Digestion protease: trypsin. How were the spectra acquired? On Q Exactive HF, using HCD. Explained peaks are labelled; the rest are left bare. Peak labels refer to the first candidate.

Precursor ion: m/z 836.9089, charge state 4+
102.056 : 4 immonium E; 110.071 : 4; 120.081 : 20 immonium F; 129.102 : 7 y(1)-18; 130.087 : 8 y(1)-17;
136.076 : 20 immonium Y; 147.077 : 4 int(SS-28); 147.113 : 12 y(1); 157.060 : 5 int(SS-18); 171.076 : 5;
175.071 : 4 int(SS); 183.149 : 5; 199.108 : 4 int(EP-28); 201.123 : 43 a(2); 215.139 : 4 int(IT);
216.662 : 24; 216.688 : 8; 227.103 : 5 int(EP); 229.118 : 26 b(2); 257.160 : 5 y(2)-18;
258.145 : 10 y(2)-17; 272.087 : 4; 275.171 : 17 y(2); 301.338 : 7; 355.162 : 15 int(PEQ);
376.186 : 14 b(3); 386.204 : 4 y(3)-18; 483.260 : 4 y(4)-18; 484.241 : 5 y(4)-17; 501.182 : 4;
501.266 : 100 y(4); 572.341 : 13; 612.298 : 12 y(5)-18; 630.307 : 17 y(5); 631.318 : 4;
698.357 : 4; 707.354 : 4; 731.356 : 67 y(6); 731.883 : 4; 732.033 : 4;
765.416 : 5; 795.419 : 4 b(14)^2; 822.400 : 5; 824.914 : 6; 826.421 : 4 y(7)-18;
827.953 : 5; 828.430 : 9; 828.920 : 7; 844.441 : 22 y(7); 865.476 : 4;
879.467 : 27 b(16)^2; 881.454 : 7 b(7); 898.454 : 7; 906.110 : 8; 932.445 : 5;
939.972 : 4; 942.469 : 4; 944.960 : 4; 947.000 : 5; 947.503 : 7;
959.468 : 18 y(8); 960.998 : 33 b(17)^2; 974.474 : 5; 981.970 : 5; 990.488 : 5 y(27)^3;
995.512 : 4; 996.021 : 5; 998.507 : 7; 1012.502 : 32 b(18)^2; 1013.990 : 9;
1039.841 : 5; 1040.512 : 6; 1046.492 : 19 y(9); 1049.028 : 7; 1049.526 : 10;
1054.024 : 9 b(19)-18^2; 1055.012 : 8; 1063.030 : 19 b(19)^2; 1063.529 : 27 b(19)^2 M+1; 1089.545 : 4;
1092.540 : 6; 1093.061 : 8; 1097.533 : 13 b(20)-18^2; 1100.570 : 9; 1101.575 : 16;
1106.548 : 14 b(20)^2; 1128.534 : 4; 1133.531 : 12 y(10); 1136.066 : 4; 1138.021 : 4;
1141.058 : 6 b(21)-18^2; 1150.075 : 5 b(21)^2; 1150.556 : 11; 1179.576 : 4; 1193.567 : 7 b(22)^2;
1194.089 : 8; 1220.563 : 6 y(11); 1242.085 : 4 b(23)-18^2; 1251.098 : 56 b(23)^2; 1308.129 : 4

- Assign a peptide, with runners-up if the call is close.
  DLFYVSRPPLARSSPAYCTSSSDITEPEQK [0.99]

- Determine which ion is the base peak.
  The identity of the m/z 501.266 peak is y(4): the last 4 residues (PEQK), charge 1+.

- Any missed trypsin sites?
  Missed cleavage count: 1; located after R12.

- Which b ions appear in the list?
  b2, b3, b7, b14, b16, b17, b18, b19, b20, b21, b22 and b23.

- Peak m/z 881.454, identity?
  m/z 881.454 represents b(7), namely the first 7 residues (DLFYVSR), charge 1+.